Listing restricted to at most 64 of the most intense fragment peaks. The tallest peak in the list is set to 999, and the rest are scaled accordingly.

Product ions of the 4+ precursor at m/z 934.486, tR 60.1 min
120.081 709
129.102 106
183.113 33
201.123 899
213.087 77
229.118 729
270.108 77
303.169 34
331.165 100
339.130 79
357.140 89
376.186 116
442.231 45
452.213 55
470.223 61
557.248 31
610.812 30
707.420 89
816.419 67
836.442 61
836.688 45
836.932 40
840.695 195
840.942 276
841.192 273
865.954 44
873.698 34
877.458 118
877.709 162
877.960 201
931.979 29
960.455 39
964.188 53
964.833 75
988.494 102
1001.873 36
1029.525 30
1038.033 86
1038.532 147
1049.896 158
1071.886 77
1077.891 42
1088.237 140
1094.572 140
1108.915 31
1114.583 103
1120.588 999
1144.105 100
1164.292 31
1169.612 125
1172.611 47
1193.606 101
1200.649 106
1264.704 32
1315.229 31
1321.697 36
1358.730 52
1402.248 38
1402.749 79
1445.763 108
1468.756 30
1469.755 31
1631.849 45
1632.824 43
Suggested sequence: DLFPDGSISSSTKLVLVNMVYFKGQWDREFKK
Reliability: high, 99%
Modified residues: none | Formula: C172H264N42O49S | Monoisotopic mass: 3733.9178 Da | From protein: Serpin B13 (SERPINB13, Q9UIV8) | Species: Homo sapiens | Observed mass: 3733.915 Da
Peaks accounted for:
120.081  immonium F
129.102  y1-H2O
201.123  a2
213.087  internal PD
229.118  b2
270.108  internal PDG
357.140  internal PDGS
376.186  b3
470.223  internal PDGSI
707.420  y5
816.419  y12^2
840.695  y29^4
840.942  y29^4+i
841.192  y29^4+2i
865.954  y13^2
877.458  y30^4
877.709  y30^4+i
877.960  y30^4+2i
964.188  y24^3
988.494  y15^2
1001.873  y25^3
1029.525  y16-NH3^2
1038.033  y16^2
1038.532  y16^2+i
1049.896  y27^3
1088.237  y28^3
1094.572  y17^2
1120.588  y29^3
1144.105  y18^2
1169.612  y30^3
1193.606  y9
1200.649  y19^2
1264.704  y20^2
1315.229  y21^2
1321.697  y10
1358.730  y22^2
1402.248  y23^2
1402.749  y23^2+i
1445.763  y24^2
1468.756  y11
1469.755  y11+i
1631.849  y12

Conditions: Organism(s): Homo sapiens. Protease for the digest: trypsin. MS/MS fragmentation: HCD.